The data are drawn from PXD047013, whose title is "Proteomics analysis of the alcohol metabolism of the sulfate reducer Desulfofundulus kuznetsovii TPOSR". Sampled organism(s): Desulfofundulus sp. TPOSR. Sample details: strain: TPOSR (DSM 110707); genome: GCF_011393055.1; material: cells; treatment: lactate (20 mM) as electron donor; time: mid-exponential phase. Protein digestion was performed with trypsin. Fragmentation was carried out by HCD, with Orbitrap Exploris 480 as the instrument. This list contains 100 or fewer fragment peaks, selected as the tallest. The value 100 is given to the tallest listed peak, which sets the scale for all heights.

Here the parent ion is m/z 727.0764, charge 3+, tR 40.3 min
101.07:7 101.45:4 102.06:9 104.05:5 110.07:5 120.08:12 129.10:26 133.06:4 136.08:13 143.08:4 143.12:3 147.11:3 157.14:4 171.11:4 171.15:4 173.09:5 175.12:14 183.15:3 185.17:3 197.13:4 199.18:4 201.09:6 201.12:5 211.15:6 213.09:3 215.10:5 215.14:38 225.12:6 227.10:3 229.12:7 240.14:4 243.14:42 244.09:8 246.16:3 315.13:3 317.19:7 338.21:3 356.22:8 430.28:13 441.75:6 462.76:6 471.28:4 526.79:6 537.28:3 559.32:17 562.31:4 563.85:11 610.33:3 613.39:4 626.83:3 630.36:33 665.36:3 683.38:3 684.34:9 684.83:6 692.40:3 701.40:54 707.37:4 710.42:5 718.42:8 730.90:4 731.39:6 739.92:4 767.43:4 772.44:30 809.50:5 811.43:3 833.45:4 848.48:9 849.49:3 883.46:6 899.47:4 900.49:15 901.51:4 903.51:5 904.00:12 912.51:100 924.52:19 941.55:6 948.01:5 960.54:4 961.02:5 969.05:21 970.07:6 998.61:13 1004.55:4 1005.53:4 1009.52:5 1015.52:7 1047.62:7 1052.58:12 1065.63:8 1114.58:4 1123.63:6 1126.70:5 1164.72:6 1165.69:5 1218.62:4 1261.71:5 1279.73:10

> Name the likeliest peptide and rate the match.
EIIPLRLTEVDQAAAELAAR (confident, 99%)

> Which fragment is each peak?
101.07 is imm. Q, 102.06 is a1+, 143.08 is internal AA, 173.09 is internal AE-CO, 175.12 is y1+, 183.15 is internal IP-CO, 201.09 is internal AE, 201.12 is internal EV-CO, 211.15 is internal IP, 215.10 is internal VD, 215.14 is a2+, 225.12 is b2-H2O+, 229.12 is internal EV, 243.14 is b2+, 244.09 is internal DQ, 246.16 is y2+, 315.13 is internal DQA, 317.19 is y3+, 338.21 is b3-H2O+, 356.22 is b3+, 430.28 is y4+, 441.75 is y9-H2O++, 559.32 is y5+, 630.36 is y6+, 683.38 is y7-H2O+, 701.40 is y7+, 710.42 is internal PLRLTE, 730.90 is b13-H2O++, 731.39 is b13-NH3++, 739.92 is b13++, 772.44 is y8+, 883.46 is y9-NH3+, 900.49 is y9+, 903.51 is y17-H2O++, 904.00 is y17-NH3++, 912.51 is y17++, 960.54 is y18-NH3++, 969.05 is y18++, 1015.52 is y10+, 1047.62 is b9-H2O+, 1065.63 is b9+, 1114.58 is y11+, 1164.72 is b10+, 1261.71 is b11-H2O+, 1279.73 is b11+

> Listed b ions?
b2, b3, b9, b10, b11 and b13.

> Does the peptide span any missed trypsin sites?
Yes, 1; the enzyme did not cut after R6.

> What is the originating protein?
N-methylhydantoinase A/oxoprolinase/acetone carboxylase, beta subunit (SAMN02745219_00450, A0A1M6BMS4, Desulfofundulus thermosubterraneus), residues 110 to 129.

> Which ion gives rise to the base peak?
mz=912.51; ion=y17++; description=the last 17 residues (PLRLTEVDQAAAELAAR), charge 2+